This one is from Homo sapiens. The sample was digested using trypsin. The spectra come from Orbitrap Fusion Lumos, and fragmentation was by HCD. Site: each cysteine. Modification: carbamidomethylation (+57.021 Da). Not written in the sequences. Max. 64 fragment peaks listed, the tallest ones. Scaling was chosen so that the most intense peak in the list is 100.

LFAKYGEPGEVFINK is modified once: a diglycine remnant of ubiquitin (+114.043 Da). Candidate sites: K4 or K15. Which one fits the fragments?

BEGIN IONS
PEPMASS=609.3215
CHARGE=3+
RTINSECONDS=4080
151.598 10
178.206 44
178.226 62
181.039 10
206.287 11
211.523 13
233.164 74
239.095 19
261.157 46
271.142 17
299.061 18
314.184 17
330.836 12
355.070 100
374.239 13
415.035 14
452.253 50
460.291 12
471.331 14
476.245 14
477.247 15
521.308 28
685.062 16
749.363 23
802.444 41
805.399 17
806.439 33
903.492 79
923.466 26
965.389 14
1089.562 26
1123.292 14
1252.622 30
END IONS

K4 accounts for y8++ at 452.253, y7+ at 806.439 and y8+ at 903.492, which K15 cannot do. LFAK[GG]YGEPGEVFINK, with K4 as the site.

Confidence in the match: 99%
Assignments: a2+ at 233.164, b2+ at 261.157, b3-H2O+ at 314.184, y3+ at 374.239, y8++ at 452.253, int(AK[GG]Y) at 477.247, y4+ at 521.308, y7+ at 806.439, y8+ at 903.492, b7+ at 923.466, y10+ at 1089.562, y11+ at 1252.622